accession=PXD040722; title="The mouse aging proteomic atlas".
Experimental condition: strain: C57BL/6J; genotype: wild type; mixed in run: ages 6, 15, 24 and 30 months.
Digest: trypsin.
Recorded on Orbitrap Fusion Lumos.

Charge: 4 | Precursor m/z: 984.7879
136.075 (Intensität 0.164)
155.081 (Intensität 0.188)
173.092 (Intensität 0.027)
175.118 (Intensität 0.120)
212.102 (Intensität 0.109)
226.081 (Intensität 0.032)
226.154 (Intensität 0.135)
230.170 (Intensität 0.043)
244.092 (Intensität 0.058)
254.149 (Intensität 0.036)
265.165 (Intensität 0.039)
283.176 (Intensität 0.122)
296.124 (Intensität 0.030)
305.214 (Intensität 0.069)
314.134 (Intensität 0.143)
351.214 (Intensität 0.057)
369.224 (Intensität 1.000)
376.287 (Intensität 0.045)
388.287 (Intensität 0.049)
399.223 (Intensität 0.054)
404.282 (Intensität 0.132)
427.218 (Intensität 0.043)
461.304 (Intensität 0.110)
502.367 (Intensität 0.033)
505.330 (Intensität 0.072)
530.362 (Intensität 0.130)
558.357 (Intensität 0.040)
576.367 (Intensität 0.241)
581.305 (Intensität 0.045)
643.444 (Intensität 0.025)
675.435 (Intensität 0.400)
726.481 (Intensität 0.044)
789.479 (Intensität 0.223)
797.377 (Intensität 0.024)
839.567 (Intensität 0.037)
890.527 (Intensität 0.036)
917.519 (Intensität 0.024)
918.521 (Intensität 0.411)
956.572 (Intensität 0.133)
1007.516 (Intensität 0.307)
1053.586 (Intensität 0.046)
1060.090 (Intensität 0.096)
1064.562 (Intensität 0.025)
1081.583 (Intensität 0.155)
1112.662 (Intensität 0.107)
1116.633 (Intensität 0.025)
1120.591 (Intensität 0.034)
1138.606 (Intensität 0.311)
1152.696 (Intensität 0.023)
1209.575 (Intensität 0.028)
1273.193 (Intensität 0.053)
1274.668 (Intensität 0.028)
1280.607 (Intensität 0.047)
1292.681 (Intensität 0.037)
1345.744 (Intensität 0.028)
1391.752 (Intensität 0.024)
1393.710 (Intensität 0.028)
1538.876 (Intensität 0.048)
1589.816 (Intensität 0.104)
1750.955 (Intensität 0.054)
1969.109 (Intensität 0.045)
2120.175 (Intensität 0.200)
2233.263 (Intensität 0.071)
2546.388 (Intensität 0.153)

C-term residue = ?
R, that is, arginine.

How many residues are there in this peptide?
Residue count: 32.

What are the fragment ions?
* 136.075 = immonium Y
* 155.081 = internal-GP
* 173.092 = internal-TA
* 175.118 = y1
* 212.102 = internal-GPG
* 226.081 = internal-NE-H2O
* 244.092 = internal-NE
* 254.149 = internal-PGV
* 296.124 = internal-PTD-H2O
* 305.214 = tag ion
* 314.134 = internal-PTD
* 351.214 = y3-H2O
* 369.224 = y3
* 376.287 = a1
* 404.282 = b1
* 427.218 = internal-PTDI
* 502.367 = internal-PK[TMTpro]-CO
* 505.330 = b2
* 530.362 = internal-PK[TMTpro]
* 558.357 = b3-H2O
* 576.367 = b3
* 581.305 = y5
* 643.444 = internal-IPK[TMTpro]
* 675.435 = b4
* 726.481 = internal-PK[TMTpro]PV
* 789.479 = b5
* 797.377 = y7
* 839.567 = internal-PK[TMTpro]PVL
* 890.527 = a6
* 918.521 = b6
* 956.572 = internal-PTDIPK[TMTpro]
* 1007.516 = y9
* 1053.586 = a7
* 1060.090 = y17 2+
* 1064.562 = b7-NH3
* 1081.583 = b7
* 1116.633 = y18 2+
* 1120.591 = b8-H2O
* 1138.606 = b8
* 1209.575 = y11
* 1273.193 = y21 2+
* 1274.668 = b10-H2O
* 1280.607 = y12
* 1292.681 = b10
* 1391.752 = b11
* 1589.816 = y15

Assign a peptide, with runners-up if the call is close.
[TMTpro]-VTAVNEYGPGVPTDIPK[TMTpro]PVLASDPLSEPDPPR
Match confidence: 99%

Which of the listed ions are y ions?
y1, y3, y5, y7, y9, y11, y12, y15, y17, y18 and y21.

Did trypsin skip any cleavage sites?
No.

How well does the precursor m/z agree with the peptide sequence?
Computed m/z 984.7867, giving +1.2 ppm error.

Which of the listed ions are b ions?
b1, b2, b3, b4, b5, b6, b7, b8, b10 and b11.